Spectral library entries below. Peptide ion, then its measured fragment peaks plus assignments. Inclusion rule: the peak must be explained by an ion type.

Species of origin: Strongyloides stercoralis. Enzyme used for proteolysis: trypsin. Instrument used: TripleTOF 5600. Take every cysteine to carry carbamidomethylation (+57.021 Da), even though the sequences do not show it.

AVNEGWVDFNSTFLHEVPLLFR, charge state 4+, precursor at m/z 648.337
<pre>
120.0796 (451) imm F
143.1185 (231) a2
216.0993 (191) int(NE-CO)
244.0961 (558) int(NE)
285.1597 (199) b3
301.1169 (350) int(NEG)
305.1610 (128) y2-NH3
323.2077 (168) y5++
377.1499 (127) int(DFN)
418.2540 (128) y3-NH3
435.2749 (222) y3
505.7982 (159) y8++
645.4001 (1000) y5
657.3082 (382) b6
744.4777 (637) y6
756.3626 (128) b7
786.9340 (254) y13++
860.4682 (222) y14++
871.4138 (223) b8
873.5324 (381) y7
908.9715 (272) y15-H2O++
909.4559 (231) y15-NH3++
967.5112 (222) y16++
993.5588 (161) y8-NH3
1010.5911 (858) y8
1123.6687 (581) y9
1270.7327 (159) y10
1371.7662 (191) y11
1458.8226 (64) y12
1555.8379 (255) y13-NH3
1834.9635 (922) y15
1916.0161 (263) y16-H2O
</pre>
Match confidence: secure, 99%

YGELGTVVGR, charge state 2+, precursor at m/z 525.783
<pre>
136.0749 (269) imm Y
175.1198 (46) y1
193.0990 (41) a2
201.1238 (74) int(TV)
215.1408 (34) int(EL-CO)
221.0926 (269) b2
225.1223 (27) int(EL-H2O)
232.1400 (69) y2
243.1360 (27) int(EL)
258.1475 (22) int(GTV)
300.1534 (58) int(GEL)
314.1823 (30) y3-NH3
322.1385 (48) a3
331.2090 (130) y3
350.1355 (392) b3
430.2816 (114) y4
435.2273 (44) a4
463.2177 (132) b4
520.2388 (28) b5
531.3214 (145) y5
570.3335 (56) y6-H2O
588.3445 (1000) y6
603.2856 (24) b6-H2O
683.4332 (38) y7-H2O
701.4315 (509) y7
702.3469 (21) b7-H2O
812.4704 (26) y8-H2O
830.4680 (160) y8
869.4879 (47) y9-H2O
887.5013 (405) y9
1050.5553 (261) precursor
</pre>
Match confidence: secure, 99%